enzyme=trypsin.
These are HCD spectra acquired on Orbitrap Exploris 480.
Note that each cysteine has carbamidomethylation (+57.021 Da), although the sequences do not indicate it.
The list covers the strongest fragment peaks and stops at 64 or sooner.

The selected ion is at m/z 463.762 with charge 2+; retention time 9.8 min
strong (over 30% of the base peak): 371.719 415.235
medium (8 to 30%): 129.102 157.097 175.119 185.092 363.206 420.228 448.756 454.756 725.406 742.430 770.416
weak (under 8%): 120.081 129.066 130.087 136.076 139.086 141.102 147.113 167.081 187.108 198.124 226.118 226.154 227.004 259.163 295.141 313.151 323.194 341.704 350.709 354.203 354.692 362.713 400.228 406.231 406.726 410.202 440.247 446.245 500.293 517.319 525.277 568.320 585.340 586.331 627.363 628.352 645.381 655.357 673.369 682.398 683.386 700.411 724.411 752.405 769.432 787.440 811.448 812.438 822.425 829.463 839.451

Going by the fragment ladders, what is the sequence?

The precursor sits at m/z 463.762 with charge 2+, so the neutral mass is 925.509 Da.

y ions in order from the C-terminus, measured from water plus a proton (19.018):
y1 175.119: +156.101 = R
y ion 517.319: +342.200 = a gap (could be R + W, in either order)
y ion 645.381: +128.062 = Q
y ion 742.430: +97.049 = P
y ion 829.463: +87.033 = S
From the last y ion to the intact peptide (MH+): 97.05 = P

b ladder (N-terminus first), start = proton (1.007):
b2 185.092: +184.085 = a gap (could be P + S, in either order)
b4 410.202: +225.110 = a gap (could be P + Q, in either order)
b ion 752.405: +342.203 = a stretch that the mass alone does not identify
From the last b ion up to MH+ less water: 156.10 = R

Result: PSPQ[342.203]R, incomplete where a mass is shown.

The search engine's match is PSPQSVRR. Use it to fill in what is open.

342.203 Da is SVR, whose residues add up to 342.202.
Peptide mass: 925.509 Da (calculated).

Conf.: confident, 98%
Annotated peaks: y6²⁺ = 371.719; y7²⁺ = 415.235; y1 = 175.119; y6-NH3²⁺ = 363.206; a2 = 157.097; y6 = 742.430; precursor-H2O²⁺ = 454.756; b2 = 185.092; y6-NH3 = 725.406; internal-PQSVR = 568.320; b7 = 752.405; y7-NH3 = 812.438; y4-NH3 = 500.293; internal-PQ = 226.118; y4 = 517.319; y7-NH3²⁺ = 406.726; y7 = 829.463; y7-H2O²⁺ = 406.231; y5-NH3 = 628.352; b2-H2O = 167.081; y5 = 645.381; y6-H2O²⁺ = 362.713; a7 = 724.411; y5²⁺ = 323.194; internal-PQ-CO = 198.124; y5-H2O = 627.363; b4 = 410.202; internal-SV = 187.108; internal-SPQ-H2O = 295.141; y4²⁺ = 259.163; internal-SPQ = 313.151; y7-H2O = 811.448